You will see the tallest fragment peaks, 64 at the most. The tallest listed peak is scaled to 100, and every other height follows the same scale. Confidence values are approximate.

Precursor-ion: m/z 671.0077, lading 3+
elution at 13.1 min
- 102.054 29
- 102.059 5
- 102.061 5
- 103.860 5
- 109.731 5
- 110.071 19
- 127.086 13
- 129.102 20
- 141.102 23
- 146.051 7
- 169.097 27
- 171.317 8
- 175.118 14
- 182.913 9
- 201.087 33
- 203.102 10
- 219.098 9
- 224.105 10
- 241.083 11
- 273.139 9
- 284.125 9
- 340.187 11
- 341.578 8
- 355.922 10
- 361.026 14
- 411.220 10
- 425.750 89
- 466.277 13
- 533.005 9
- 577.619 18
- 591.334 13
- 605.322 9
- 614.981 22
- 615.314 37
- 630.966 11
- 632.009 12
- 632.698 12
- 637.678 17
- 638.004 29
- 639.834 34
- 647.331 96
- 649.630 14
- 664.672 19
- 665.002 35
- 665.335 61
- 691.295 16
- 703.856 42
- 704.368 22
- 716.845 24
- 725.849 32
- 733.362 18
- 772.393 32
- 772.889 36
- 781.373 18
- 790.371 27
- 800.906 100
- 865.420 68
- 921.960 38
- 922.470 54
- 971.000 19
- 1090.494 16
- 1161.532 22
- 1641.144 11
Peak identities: y1 +R = 175.12, y4 +PPP = 466.28, y7 2+ +ERV = 425.75, y11 2+ = 639.83, y12 2+ +Q = 703.86, y13 2+ +H = 772.39, y14 2+ +G = 800.91, y15 2+ +E = 865.42, y16 2+ +L = 921.96, y16 3+ = 614.98, y17 3+ +P = 647.33, b2 +AP = 169.10, b4 +LE = 411.22, b7 +GHQ = 733.36, b11 = 1161.53, a2 = 141.10, parent-H2O 3+ = 665.00, parent-NH3 3+ = 665.34, int PLE = 340.19, Imm-E = 102.05, Imm-H = 110.07, y16 3+ 13C = 615.31, y13 2+ 13C = 772.89
Interpretation: APLEGHQQQGDERVPPPR, 99%
Modifications: none
Theoretical neutral mass: 2010.0031 Da
Mass error: -0.9 ppm
Organism: Homo sapiens
Termini: one end was not made by the enzyme

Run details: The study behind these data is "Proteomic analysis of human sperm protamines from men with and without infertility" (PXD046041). The material is from Homo sapiens. Hypotonic sperm lysis, reduction/alkylation, HCl acid extraction and TCA precipitation of protamines; SDS-PAGE protamine 1/2 bands digested with trypsin, chymotrypsin or elastase; nanoLC C18 30 min gradient, Orbitrap Fusion Lumos data-dependent MS/MS. Conditions of this sample: material: sperm; extract: acid-extracted protamines, gel bands of protamine 1 and 2. Digested with trypsin. Instrument = Orbitrap Fusion Lumos.